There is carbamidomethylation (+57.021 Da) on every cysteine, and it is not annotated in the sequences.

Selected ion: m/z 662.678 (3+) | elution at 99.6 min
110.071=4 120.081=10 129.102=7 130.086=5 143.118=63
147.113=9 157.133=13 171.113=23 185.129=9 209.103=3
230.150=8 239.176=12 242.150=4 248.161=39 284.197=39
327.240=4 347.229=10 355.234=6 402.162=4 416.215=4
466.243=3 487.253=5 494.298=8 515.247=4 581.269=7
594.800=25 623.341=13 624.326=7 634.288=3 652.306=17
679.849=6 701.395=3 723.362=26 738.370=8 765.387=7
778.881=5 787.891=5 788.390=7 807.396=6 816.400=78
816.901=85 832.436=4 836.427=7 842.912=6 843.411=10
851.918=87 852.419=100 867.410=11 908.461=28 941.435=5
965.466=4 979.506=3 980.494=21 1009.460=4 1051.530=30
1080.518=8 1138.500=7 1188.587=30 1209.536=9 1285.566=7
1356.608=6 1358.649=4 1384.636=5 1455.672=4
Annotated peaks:
110.071: imm(H)
120.081: imm(F)
129.102: y1-H2O
130.086: y1-NH3
143.118: a2
147.113: y1
157.133: int LA-CO
171.113: b2
185.129: int LA
209.103: int HA
230.150: y2-H2O
242.150: int LAG
248.161: y2
284.197: b3
327.240: a4
347.229: y3
355.234: b4
494.298: y4
594.800: y10++
623.341: y5
679.849: y12++
723.362: y13++
738.370: y6
778.881: y14-H2O++
787.891: y14++
788.390: y14++ isotope
807.396: y15-H2O++
816.400: y15++
816.901: y15++ isotope
842.912: y16-H2O++
843.411: y16-NH3++
851.918: y16++
852.419: y16++ isotope
867.410: y7
908.461: y17++
980.494: y8
1051.530: y9
1188.587: y10
Sequence: GLLAGESGIHALEDEFVTK - very strong, 99%
PTMs: none
Calculated monoisotopic mass: 1985.0106 Da
Explained intensity: 85%
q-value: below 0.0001
Source protein: 3-oxoacyl-[acyl-carrier-protein] synthase 1 (kasA, P9WQD9)
Species: Mycobacterium tuberculosis
Precursor neutral mass: 1985.012 Da

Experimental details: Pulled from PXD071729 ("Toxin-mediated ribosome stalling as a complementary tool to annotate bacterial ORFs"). Sampled organism(s): Mycobacterium tuberculosis H37Rv. The enzyme used for digestion was trypsin. The mass spectrometer was Orbitrap Eclipse.